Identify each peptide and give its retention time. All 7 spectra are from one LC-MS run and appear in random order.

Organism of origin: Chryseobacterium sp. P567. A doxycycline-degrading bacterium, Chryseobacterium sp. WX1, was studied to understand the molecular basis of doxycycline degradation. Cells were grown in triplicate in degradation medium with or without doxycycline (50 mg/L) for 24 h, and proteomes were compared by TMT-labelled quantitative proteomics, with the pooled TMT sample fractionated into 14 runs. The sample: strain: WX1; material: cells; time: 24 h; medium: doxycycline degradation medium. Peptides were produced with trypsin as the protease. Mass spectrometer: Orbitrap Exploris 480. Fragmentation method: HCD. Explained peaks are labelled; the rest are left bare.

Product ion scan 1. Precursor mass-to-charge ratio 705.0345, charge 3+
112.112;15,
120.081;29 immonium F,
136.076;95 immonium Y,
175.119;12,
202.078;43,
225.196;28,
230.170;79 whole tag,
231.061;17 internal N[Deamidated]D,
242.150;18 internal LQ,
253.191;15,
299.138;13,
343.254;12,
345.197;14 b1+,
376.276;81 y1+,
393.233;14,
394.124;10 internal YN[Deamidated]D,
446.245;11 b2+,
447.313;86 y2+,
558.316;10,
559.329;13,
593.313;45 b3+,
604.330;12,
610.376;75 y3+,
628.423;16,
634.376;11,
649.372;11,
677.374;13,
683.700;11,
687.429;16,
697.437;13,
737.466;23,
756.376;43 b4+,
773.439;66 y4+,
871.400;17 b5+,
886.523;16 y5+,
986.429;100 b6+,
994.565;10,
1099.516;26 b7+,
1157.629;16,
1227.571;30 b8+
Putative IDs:
#1 [TMT6plex]-DTFYN[Deamidated]DLQIYYAK[TMT6plex] [99%]
RT (min): 38.1

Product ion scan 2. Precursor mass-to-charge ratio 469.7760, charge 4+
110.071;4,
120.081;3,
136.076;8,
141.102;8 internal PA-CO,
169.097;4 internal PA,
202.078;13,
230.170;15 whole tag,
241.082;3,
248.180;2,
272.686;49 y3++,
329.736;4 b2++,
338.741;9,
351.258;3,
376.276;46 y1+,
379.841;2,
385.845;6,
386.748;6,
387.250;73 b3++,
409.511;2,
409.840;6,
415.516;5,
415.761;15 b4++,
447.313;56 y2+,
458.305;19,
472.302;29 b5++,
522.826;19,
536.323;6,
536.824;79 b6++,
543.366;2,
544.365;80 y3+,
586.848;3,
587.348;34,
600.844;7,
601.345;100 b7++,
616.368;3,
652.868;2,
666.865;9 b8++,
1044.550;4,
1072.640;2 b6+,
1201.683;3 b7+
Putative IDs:
#1 [TMT6plex]-K[TMT6plex]AN[Deamidated]GLEEMPAK[TMT6plex] [99%]
RT (min): 25.8

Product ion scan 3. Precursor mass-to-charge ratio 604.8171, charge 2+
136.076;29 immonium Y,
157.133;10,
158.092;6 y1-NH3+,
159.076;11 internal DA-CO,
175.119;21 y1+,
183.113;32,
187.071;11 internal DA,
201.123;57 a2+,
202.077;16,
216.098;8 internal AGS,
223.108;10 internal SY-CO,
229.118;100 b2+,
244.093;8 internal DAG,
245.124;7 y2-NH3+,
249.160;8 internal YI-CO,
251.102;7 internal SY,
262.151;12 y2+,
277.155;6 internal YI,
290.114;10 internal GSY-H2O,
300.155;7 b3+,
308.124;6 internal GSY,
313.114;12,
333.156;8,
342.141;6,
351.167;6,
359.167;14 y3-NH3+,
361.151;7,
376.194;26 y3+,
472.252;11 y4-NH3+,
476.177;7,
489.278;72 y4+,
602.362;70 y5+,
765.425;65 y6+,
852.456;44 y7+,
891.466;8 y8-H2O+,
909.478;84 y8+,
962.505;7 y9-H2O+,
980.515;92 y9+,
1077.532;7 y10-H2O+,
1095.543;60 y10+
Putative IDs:
#1 LDAGSYILNSR [99%]
RT (min): 25.8

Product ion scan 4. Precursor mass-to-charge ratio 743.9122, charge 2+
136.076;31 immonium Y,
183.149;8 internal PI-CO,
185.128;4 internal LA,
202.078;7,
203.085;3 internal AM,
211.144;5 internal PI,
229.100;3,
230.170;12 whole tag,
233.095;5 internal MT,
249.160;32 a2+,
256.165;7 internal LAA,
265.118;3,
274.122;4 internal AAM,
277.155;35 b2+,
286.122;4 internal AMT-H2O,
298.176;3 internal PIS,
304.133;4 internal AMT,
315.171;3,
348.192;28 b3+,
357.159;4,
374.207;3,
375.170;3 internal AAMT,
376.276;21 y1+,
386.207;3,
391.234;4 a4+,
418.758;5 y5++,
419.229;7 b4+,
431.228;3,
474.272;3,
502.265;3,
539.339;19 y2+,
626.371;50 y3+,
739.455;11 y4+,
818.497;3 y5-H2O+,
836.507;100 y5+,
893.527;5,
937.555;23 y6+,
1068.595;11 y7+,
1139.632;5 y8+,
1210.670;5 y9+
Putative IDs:
#1 YLAAMTPISYK[TMT6plex] [99%]
RT (min): 32.4

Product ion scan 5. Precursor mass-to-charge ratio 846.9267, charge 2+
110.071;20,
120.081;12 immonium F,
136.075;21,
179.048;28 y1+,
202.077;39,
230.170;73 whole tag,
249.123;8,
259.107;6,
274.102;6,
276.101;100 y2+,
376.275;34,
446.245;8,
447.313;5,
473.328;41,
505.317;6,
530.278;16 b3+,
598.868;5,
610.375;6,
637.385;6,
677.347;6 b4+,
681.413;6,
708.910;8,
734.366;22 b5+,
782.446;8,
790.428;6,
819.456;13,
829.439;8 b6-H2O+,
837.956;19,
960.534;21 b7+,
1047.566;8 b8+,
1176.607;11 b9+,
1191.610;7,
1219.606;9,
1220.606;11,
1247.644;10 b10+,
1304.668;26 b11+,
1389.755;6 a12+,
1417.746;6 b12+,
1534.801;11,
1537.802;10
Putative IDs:
#1 [TMT6plex]-GQDFGLLSEAGLPC[Carbamidomethyl] [99%]
RT (min): 41.5

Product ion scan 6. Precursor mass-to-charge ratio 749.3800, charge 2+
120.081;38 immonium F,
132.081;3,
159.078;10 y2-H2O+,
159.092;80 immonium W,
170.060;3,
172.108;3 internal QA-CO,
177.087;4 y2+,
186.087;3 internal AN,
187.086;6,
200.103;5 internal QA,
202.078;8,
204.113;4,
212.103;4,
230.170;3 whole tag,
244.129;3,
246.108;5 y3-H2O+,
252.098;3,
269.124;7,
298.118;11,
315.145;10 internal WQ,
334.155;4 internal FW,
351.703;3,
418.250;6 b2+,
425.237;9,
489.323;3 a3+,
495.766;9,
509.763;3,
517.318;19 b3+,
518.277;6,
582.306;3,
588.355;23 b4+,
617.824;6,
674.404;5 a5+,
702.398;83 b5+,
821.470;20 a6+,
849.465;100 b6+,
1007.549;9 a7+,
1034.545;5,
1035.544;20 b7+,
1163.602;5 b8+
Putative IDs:
#1 [TMT6plex]-STVANFWQASAS [99%]
RT (min): 35.7

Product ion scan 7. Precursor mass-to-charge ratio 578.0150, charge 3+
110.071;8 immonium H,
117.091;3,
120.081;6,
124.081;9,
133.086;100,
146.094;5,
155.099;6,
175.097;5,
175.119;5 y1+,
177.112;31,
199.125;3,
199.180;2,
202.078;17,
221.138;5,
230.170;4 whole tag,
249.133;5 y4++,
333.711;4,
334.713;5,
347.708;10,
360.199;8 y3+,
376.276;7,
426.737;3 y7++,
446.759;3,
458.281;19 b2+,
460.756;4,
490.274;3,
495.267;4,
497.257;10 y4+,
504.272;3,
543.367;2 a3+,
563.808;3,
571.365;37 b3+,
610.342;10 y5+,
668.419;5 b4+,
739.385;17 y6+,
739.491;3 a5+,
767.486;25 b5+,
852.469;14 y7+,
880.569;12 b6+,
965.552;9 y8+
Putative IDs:
#1 [TMT6plex]-IDIPVLLELHGQR [99%]
RT (min): 42.1